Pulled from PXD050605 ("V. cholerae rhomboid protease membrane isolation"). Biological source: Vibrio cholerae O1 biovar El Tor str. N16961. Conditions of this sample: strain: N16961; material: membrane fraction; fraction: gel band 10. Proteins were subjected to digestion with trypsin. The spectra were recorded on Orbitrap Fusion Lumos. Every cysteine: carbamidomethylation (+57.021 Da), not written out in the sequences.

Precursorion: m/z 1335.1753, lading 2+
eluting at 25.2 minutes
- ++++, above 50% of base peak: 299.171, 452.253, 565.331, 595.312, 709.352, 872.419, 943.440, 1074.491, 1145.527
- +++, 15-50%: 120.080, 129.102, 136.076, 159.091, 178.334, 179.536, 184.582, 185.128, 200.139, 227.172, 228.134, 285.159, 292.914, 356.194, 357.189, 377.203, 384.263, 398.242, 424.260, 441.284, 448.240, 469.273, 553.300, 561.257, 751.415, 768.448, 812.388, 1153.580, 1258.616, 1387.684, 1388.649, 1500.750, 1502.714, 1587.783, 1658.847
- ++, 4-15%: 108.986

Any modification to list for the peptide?
Nope.

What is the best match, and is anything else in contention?
LANIGLWENASLELAMAYNFATEK
Probability: 90%
Close rivals: none

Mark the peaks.
120.080 [immonium F]; 129.102 [y1-H2O]; 136.076 [immonium Y]; 159.091 [immonium W]; 185.128 [b2]; 200.139 [internal NI-CO]; 228.134 [internal NI]; 299.171 [b3]; 356.194 [internal ANIG]; 377.203 [y3]; 398.242 [internal NIGL]; 441.284 [a5]; 448.240 [y4]; 452.253 [b5-NH3]; 469.273 [b5]; 565.331 [b6-NH3]; 595.312 [y5]; 709.352 [y6]; 751.415 [b7-NH3]; 768.448 [b7]; 872.419 [y7]; 943.440 [y8]; 1074.491 [y9]; 1145.527 [y10]; 1258.616 [y11]; 1387.684 [y12]; 1500.750 [y13]; 1587.783 [y14]

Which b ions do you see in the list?
b2, b3, b5 and b7.

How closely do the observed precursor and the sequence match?
The m/z should be 1335.1676 in theory, so the error is +5.8 ppm.